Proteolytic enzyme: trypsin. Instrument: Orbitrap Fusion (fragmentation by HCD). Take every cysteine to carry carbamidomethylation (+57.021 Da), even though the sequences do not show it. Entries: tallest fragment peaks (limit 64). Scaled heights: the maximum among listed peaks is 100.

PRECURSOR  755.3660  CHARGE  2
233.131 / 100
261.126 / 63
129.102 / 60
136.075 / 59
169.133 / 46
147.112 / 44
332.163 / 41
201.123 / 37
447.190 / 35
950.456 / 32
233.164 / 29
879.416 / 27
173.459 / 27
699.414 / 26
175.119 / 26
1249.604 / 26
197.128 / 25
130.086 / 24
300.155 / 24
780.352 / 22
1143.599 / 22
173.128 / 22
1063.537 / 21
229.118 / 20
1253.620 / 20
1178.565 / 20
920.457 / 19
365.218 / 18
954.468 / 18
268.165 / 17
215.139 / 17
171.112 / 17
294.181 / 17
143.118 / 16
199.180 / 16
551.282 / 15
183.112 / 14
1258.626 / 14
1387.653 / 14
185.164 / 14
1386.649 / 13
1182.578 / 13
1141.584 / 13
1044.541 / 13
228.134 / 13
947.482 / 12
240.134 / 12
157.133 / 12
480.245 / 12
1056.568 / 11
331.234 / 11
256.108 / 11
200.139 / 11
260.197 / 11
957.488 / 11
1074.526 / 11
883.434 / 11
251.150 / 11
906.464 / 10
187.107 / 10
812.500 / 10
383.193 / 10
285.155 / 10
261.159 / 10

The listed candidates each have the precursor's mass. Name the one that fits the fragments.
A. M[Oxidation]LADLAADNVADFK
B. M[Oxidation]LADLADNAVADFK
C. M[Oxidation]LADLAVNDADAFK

C fits best.

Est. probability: 99%
Peak annotations:
ion	m/z
y1	147.112
y2	294.181
y3	365.218
y4	480.245
y5	551.282
y7	780.352
y8	879.416
y9	950.456
y10	1063.537
y11	1178.565
y12	1249.604
b2	261.126
b3	332.163
b4	447.190
y1-H2O	129.102
y1-NH3	130.086
b2-CH4SO	197.128
b3-CH4SO	268.165
b4-CH4SO	383.193
a2	233.131
int AVN	285.155
int LAD	300.155